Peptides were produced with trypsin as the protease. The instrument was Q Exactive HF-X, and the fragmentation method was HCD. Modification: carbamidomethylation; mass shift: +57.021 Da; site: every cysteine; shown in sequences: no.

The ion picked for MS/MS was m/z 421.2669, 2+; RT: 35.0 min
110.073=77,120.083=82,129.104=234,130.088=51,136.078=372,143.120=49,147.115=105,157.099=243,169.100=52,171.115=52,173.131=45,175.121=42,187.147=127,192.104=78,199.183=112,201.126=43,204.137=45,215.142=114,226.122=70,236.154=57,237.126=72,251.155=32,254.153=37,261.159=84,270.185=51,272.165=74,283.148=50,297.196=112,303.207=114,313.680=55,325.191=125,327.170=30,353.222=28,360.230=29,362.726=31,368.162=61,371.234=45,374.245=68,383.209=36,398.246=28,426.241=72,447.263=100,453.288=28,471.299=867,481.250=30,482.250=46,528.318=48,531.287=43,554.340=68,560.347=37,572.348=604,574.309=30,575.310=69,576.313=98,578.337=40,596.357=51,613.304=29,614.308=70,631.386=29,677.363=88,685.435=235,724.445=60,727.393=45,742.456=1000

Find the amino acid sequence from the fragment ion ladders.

Precursor m/z 421.2669 at 2+ works out to 840.519 Da neutral mass.

y series, read from the C-terminus, starting from water plus a proton (19.018):
y1 147.115: +128.097 = K
y? 303.207: +156.092 = a gap consistent with R, or G + V
y? 374.245: +71.038 = A
y? 471.299: +97.054 = P
y? 572.348: +101.049 = T
y? 685.435: +113.087 = L/I
y? 742.456: +57.021 = G
Taking the last y ion from MH+ leaves 99.07 = V

Take a proton (1.007) as the start and read the b series from the N-terminus:
b? 157.099: +156.092 = a gap consistent with R, or G + V
b? 270.185: +113.086 = L/I
b? 371.234: +101.049 = T

What the steps support is VGLTPA[156.092 Da]K; they leave the rest open. I and L are not distinguished.

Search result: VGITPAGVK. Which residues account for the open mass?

The gap of 156.092 is GV, calculated 156.090.
Whole peptide: calculated 840.507 Da, measured 840.519.

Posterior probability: 99%
Peak labels:
147.12 y1
303.21 y3
374.25 y4
471.30 y5
236.15 y5^2
572.35 y6
685.44 y7
742.46 y8
157.10 b2
270.19 b3
371.23 b4
130.09 y1-NH3
554.34 y6-H2O
724.45 y8-H2O
362.73 y8-H2O^2
353.22 b4-H2O
578.34 b7-H2O
129.10 a2
143.12 internal GI-CO
169.10 internal PA
171.12 internal GI
187.15 internal IT-CO
215.14 internal IT
226.12 internal PAG
254.15 internal GIT-H2O
272.17 internal GIT
325.19 internal PAGV
327.17 internal TPAG
Looks chimeric with: TKPAYAAISVGGK, 3+, precursor 421.58. Ions: y2 204.14, y3 261.16, y4 360.23, b4 398.25, y5 447.26, y6 560.35, y7 631.39